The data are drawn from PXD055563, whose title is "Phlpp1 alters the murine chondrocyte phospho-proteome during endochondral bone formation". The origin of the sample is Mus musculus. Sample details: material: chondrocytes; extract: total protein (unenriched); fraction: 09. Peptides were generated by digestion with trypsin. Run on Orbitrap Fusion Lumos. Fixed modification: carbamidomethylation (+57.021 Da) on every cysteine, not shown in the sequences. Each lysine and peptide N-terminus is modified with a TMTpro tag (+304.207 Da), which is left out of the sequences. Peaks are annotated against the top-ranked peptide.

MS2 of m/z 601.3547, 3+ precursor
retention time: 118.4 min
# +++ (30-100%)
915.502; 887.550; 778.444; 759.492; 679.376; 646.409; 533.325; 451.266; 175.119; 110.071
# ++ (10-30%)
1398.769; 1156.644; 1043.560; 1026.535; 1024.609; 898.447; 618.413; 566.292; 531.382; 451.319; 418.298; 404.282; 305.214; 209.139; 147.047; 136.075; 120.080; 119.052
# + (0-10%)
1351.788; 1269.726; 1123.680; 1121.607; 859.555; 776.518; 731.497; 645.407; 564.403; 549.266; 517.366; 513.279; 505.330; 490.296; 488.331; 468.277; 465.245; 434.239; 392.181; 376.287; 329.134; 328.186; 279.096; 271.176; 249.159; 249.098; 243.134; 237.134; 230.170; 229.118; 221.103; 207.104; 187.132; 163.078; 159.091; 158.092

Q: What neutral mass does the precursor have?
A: Using (m/z − 1.00728) × 3, the mass is 1801.042 Da.

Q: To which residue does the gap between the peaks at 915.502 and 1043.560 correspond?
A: The spacing of 128.058 matches glutamine (Q), whose residue mass is 128.059.

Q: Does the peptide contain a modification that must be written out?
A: No reportable modification.

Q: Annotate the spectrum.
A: 175.119 (y1 +R), 451.266 (y3 +YI), 566.292 (y4 +D), 679.376 (y5 +I), 778.444 (y6 +V), 915.502 (y7 +H), 1043.560 (y8 +Q), 1156.644 (y9 +L), 1269.726 (y10 +I), 1398.769 (y11 +E), 404.282 (b1 +V), 533.325 (b2 +E), 646.409 (b3 +I), 759.492 (b4 +L), 887.550 (b5 +Q), 1024.609 (b6 +H), 1123.680 (b7 +V), 1351.788 (b9 +ID), 158.092 (y1-NH3), 271.176 (y2-NH3), 434.239 (y3-NH3), 549.266 (y4-NH3), 1026.535 (y8-NH3), 513.279 (y8-H2O²⁺), 376.287 (a1), 505.330 (a2), 618.413 (a3), 731.497 (a4), 859.555 (a5), 209.139 (HV-CO internal), 229.118 (ID internal), 237.134 (HV internal), 243.134 (EI internal), 279.096 (DY internal), 328.186 (VID internal), 392.181 (IDY internal), 465.245 (HVID internal), 110.071 (immonium H), 136.075 (immonium Y), 305.214 (tag ion)

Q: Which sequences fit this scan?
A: VEILQHVIDYIR
Reliability: almost certain

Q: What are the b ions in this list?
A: b1, b2, b3, b4, b5, b6, b7 and b9.

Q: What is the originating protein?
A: DNA-binding protein inhibitor ID-1 (Id1, P20067), residues 85 to 96.